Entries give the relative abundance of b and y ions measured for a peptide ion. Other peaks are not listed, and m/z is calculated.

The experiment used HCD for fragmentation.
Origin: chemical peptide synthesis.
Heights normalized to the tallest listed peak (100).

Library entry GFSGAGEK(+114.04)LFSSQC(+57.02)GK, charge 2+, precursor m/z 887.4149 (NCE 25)
204.134  15% y2
364.165  39% y3
579.255  37% y5
666.288  91% y6
677.825  60% y11++
713.343  24% y12++
741.854  48% y13++
785.370  100% y14++
785.851  42% b14++
813.356  92% y7
814.362  27% b15++
848.390  45% b8
858.904  38% y15++
926.440  82% y8
961.474  54% b9
1108.542  52% b10
1168.578  43% y9
1195.574  22% b11
1297.620  16% y10
1354.642  63% y11

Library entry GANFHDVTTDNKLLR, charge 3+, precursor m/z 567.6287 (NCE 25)
129.066  14% b2
175.119  10% y1
243.109  20% b3
265.195  6% y4++
288.203  10% y2
322.216  78% y5++
379.730  11% y6++
390.177  7% b4
401.287  33% y3
421.693  4% b8++
430.253  12% y7++
480.777  10% y8++
527.236  11% b5
529.382  11% y4
529.731  2% b10++
530.311  11% y9++
586.752  1% b11++
587.825  36% y10++
642.263  9% b6
643.425  13% y5
650.799  2% b12++
656.354  100% y11++
707.341  6% b13++
729.889  37% y12++
741.331  13% b7
758.452  13% y6
763.884  3% b14++
786.910  32% y13++
842.379  8% b8
859.500  9% y7
943.427  2% b9
960.547  7% y8
1058.454  20% b10
1059.616  3% y9
1172.497  3% b11
1174.643  4% y10

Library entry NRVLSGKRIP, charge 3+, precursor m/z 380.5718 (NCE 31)
116.071  37% y1
271.151  66% b2
329.206  16% y6++
370.220  100% b3
385.256  25% y3
456.280  32% b8++
483.304  47% b4
513.351  12% y4
570.372  66% y5
657.404  86% y6